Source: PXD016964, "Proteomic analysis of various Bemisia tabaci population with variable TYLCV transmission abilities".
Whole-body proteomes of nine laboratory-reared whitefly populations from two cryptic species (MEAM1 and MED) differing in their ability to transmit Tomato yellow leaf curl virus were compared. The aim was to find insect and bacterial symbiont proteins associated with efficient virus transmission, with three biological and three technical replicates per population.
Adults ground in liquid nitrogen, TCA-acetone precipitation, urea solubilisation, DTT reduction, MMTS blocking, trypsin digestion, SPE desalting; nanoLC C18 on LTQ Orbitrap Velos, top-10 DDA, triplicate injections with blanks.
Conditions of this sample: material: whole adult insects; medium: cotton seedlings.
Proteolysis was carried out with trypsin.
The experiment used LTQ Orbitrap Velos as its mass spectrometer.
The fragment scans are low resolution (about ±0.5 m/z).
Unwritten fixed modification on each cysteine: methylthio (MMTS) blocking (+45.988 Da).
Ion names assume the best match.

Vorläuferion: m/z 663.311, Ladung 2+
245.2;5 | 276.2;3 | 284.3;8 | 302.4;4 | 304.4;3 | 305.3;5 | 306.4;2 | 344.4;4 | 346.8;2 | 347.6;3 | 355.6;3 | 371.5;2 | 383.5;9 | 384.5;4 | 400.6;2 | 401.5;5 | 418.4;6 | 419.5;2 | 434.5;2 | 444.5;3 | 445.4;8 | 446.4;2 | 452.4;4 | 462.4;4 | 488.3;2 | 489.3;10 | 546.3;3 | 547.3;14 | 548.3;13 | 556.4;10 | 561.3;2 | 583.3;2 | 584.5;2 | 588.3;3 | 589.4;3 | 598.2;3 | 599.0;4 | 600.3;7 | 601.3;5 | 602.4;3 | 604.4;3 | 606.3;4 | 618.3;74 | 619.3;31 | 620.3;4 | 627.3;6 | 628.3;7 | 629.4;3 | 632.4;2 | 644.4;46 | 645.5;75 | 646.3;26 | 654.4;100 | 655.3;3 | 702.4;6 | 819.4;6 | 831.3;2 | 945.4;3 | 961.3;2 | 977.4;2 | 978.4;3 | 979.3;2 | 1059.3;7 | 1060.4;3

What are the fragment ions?
y2 (276.2); y4 (418.4); y4 iso1 (419.5); y5 (489.3); y6 (588.3); b5-H2O (606.3); p-H2O 2+ (654.4); y7 (702.4); b7-H2O (819.4); y8 (831.3); y9 (945.4)

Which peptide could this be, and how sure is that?
#1 EHNNENVAAATR | 99%

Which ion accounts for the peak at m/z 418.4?
You are looking at y4 at m/z 418.4, which corresponds to the last 4 residues (AATR), charge 1+.